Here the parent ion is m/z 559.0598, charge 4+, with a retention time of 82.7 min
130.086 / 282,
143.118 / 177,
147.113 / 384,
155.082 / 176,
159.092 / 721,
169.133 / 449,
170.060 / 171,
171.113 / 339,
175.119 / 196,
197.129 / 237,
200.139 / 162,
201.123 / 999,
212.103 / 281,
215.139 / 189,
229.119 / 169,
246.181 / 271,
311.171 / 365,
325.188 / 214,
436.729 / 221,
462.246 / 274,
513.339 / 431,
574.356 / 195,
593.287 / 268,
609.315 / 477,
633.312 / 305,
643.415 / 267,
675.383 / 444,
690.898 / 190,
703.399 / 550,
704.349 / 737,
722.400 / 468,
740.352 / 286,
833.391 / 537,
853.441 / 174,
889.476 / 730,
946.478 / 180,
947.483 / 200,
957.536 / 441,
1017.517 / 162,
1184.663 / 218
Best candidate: MPNLHFIPVNISNKDGPIVK [probable]
Molecular formula: C102H165N27O27S
Monoisotopic mass: 2232.2089 Da
Mass error: +0.5 ppm
Matched intensity: 35%
Bond coverage: 8 of 19
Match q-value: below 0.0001
From protein: Uricase (KK1_006267, A0A151U2U9)
Residues: 262-281
Observed mass: 2232.210 Da
Residues the ladder does not order: M1-H5, P8-V9, N10-I11, S12-D15, G16-I18
Assignments: y1-17 (130.09) | y1 (147.11) | y2 (246.18) | int. PVN (311.17) | int. PNL (325.19) | int. PNLH (462.25) | y5 (513.34) | b5 (593.29) | int. PNLHF (609.32) | y13^2 (690.90) | int. PNLHFI (722.40) | b6 (740.35) | b7 (853.44) | y9 (957.54) | y11 (1184.66)
Probably co-isolated: VALEAC[+57.0215]VQAR/2 at m/z 558.80, with b2 (171.11) | y1 (175.12) | y5 (633.31) | y6 (704.35) | y7 (833.39) | y8 (946.48) | y9 (1017.52)

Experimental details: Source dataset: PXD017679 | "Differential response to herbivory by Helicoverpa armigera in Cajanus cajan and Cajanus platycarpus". Sample from Cajanus cajan. Sample conditions: material: leaf. Proteins were digested with trypsin. Measured on Q Exactive HF.